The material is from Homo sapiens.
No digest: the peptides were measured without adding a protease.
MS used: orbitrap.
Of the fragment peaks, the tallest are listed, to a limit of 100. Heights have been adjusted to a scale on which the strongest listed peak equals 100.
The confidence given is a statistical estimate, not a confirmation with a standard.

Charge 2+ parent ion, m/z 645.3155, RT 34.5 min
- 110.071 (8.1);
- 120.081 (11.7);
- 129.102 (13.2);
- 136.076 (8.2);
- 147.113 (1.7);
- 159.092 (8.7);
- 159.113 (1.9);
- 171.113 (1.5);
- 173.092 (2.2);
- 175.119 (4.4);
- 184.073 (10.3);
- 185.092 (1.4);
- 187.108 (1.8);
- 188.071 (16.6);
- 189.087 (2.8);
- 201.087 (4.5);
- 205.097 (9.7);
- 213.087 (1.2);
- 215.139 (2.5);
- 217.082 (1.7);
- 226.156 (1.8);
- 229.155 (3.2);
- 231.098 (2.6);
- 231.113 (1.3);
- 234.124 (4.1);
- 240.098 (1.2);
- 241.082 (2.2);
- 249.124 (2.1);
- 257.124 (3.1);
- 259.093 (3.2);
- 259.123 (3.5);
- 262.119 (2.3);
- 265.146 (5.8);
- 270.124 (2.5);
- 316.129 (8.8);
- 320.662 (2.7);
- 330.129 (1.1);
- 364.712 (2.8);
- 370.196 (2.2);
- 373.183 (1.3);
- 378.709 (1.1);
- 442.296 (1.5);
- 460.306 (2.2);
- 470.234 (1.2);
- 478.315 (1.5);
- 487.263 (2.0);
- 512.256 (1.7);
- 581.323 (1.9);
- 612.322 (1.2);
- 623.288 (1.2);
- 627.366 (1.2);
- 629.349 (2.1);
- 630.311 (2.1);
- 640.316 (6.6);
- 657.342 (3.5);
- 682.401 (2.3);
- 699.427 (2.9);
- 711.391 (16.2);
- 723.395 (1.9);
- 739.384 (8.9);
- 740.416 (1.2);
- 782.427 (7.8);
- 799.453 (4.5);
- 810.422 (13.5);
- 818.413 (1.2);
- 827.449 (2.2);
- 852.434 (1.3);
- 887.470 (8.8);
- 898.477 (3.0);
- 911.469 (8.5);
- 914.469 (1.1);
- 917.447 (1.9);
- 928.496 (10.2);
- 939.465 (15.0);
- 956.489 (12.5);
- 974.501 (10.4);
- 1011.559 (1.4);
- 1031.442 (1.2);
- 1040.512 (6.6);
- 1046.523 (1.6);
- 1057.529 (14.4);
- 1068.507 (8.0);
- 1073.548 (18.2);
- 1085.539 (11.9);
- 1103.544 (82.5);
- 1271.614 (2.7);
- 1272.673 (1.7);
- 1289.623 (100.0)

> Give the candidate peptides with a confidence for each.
{"SERRQVAEEW": "99%"}

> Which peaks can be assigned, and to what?
205.097	y1
917.447	y7
1073.548	y8
217.082	b2
373.183	b3
657.342	b5
378.709	b6^2+
827.449	b7
956.489	b8
1085.539	b9
316.129	y2-H2O
512.256	b4-NH3
640.316	b5-NH3
320.662	b5-NH3^2+
739.384	b6-NH3
370.196	b6-NH3^2+
810.422	b7-NH3
939.465	b8-NH3
470.234	b8-NH3^2+
1068.507	b9-NH3
189.087	a2
629.349	a5
799.453	a7
928.496	a8
1289.623	precursor
330.129	int(AEE)
159.092	immonium W

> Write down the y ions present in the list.
y1, y7 and y8.

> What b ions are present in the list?
b2, b3, b5, b6, b7, b8 and b9.